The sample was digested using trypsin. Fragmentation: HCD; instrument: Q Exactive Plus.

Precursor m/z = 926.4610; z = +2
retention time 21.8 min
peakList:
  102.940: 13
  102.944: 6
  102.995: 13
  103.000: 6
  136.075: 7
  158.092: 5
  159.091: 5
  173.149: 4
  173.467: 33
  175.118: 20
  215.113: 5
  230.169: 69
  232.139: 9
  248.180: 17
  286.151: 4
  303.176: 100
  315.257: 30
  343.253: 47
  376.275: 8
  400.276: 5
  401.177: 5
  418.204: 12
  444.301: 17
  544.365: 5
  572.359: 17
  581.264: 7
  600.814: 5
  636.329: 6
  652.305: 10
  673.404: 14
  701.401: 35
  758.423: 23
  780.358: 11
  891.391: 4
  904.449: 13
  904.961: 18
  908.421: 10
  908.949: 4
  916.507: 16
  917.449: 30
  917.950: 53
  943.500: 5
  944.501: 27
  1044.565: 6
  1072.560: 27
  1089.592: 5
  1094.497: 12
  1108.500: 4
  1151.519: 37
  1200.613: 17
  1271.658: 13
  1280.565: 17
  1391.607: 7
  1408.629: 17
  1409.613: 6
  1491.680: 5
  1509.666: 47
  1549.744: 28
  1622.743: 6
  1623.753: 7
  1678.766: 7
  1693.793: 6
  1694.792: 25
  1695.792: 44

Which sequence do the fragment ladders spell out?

Given a precursor m/z of 926.4610 and a charge of 2+, the neutral mass equals 1850.907 Da.

y series from the C-terminal end, starting value H2O + H+ (19.018):
y1 175.118: +156.100 = R
y2 232.139: +57.021 = G
y3 303.176: +71.037 = A
y4 418.204: +115.028 = D
y5 581.264: +163.060 = Y
y6 652.305: +71.041 = A
y7 780.358: +128.053 = Q
y8 908.421: +128.063 = Q
y9 1094.497: +186.076 = W
y10 1151.519: +57.022 = G
y11 1280.565: +129.046 = E
y12 1408.629: +128.064 = Q
y13 1509.666: +101.037 = T
From the end of the y ladder to the whole peptide (MH+): 342.25 = L/I with the terminal +229.16

With a proton (1.007) as the starting point, the b ladder from the N-terminus reads:
b1 343.253: +342.246 = L/I with the terminal +229.16
b2 444.301: +101.048 = T
b3 572.359: +128.058 = Q
b4 701.401: +129.042 = E
b5 758.423: +57.022 = G
b6 944.501: +186.078 = W
b7 1072.560: +128.059 = Q
b8 1200.613: +128.053 = Q
b9 1271.658: +71.045 = A
b11 1549.744: +278.086 = a gap that may be D + Y, or M + M(+15.99) (this step gives no order)
Gap from the last b ion to MH+ - H2O: 284.16 = a gap that may be Q + R (this step gives no order)

This spectrum was matched to (+229.16)-LTQEGWQQAYDAGR, which has a computed mass of 1850.911 Da. The ladders do not distinguish L from I.

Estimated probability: 0.99
Interpreted peaks: 136.075 imm(Y), 158.092 y1-NH3, 159.091 imm(W), 175.118 y1, 215.113 y2-NH3, 230.169 intact tag, 232.139 y2, 286.151 y3-NH3, 303.176 y3, 315.257 a1, 343.253 b1, 401.177 y4-NH3, 418.204 y4, 444.301 b2, 544.365 a3, 572.359 b3, 581.264 y5, 652.305 y6, 673.404 a4, 701.401 b4, 758.423 b5, 780.358 y7, 891.391 y8-NH3, 908.421 y8, 916.507 a6, 917.449 parent-H2O²⁺, 917.950 parent-NH3²⁺, 944.501 b6, 1044.565 a7, 1072.560 b7, 1094.497 y9, 1151.519 y10, 1200.613 b8, 1271.658 b9, 1280.565 y11, 1408.629 y12, 1509.666 y13, 1549.744 b11